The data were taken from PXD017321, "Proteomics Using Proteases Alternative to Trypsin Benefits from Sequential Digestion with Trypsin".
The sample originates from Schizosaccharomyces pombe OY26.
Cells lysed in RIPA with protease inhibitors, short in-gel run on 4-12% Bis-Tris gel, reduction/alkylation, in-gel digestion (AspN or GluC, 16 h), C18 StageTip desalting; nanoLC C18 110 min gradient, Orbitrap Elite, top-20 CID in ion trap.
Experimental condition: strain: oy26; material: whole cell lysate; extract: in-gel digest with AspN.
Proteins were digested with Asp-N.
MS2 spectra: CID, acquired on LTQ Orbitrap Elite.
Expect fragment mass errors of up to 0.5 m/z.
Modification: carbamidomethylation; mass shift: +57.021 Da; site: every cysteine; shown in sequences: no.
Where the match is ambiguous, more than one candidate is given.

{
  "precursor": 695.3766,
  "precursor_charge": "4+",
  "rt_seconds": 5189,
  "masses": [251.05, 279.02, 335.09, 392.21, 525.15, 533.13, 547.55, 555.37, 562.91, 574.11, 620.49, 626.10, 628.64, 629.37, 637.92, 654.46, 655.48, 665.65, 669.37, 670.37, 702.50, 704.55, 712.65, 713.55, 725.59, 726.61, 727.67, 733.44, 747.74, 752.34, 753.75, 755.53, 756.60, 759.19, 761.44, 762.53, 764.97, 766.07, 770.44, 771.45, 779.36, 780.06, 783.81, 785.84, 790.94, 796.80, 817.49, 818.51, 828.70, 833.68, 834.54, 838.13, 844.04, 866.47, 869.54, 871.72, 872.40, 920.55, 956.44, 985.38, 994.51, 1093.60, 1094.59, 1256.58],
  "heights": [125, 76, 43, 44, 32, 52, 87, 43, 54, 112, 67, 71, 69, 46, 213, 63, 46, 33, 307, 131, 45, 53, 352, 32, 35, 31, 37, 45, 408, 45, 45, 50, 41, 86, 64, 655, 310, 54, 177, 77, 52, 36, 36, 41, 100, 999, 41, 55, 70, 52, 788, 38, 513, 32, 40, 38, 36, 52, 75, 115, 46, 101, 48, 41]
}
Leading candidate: DYLFGRAGNVYVGGKLQAVTPIRHF (99%)
PTMs: none
Elemental formula: C129H196N36O33
Error: +0.3 ppm
Share of listed intensity explained: 49%
Backbone bonds with an ion: 10 of 24
Organism: Schizosaccharomyces pombe
Residues whose order the peaks leave open: D1-Y2, G5-N9, G13-A18, P21-F25
Matched peaks: 669.37: y5 | 770.44: y6 | 869.54: y7 | 712.65: y13^2 | 747.74: y21^3 | 796.80: y22^3 | 279.02: b2 | 392.21: b3 | 994.51: b9 | 1093.60: b10 | 547.55: b10^2 | 1256.58: b11 | 251.05: a2 | 834.54: y23^3 or y15-H2O^2 | 670.37: y5 isotope | 771.45: y6 isotope | 1094.59: b10 isotope